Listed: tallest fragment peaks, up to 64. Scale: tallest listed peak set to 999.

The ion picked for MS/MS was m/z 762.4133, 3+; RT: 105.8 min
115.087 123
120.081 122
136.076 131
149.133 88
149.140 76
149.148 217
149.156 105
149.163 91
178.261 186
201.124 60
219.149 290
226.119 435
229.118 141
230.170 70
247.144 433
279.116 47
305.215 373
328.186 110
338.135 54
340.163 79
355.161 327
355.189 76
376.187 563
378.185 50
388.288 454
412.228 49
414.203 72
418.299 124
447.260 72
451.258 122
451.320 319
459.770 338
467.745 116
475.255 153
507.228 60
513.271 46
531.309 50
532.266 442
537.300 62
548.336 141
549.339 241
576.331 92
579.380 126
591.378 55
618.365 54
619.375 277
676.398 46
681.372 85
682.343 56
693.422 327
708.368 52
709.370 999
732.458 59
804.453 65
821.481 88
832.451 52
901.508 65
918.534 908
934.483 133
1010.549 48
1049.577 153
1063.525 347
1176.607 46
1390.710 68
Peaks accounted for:
451.320 → y_1 +K(+304.21)
548.336 → y_2 +D(-18.01)
619.375 → y_3 +A
732.458 → y_4 +I
1010.549 → y_6 +DY
418.299 → b_1 +(+304.21)-L
549.339 → b_2 +M
709.370 → b_3 +C(+57.02)
934.483 → b_5 +PQ
1063.525 → b_6 +E
1176.607 → b_7 +I
1390.710 → b_9 +VD
531.309 → y_2-NH3
681.372 → a_3
328.186 → int. IVD
355.161 → int. PQE
682.343 → int. PQEIVD
136.076 → immonium Y
305.215 → intact tag
Possible sequences:
1) (+304.21)-LMC(+57.02)PQEIVDYIAD(-18.01)K(+304.21)	probable
Elemental formula: C90[13C]14H167N19[15N]4O29S2; Calculated mass: 2284.2093 Da; Intensity explained: 35%; Backbone bonds with an ion: 12 of 13

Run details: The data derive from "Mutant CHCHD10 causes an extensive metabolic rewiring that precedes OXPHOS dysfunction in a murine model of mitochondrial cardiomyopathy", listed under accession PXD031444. The sample comes from Mus musculus. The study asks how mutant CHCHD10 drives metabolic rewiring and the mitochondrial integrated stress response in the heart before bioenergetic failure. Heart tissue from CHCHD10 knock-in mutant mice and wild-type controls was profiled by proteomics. The sample: material: heart. Protease for the digest: trypsin. Instrument: Orbitrap Fusion Lumos; fragmentation: HCD.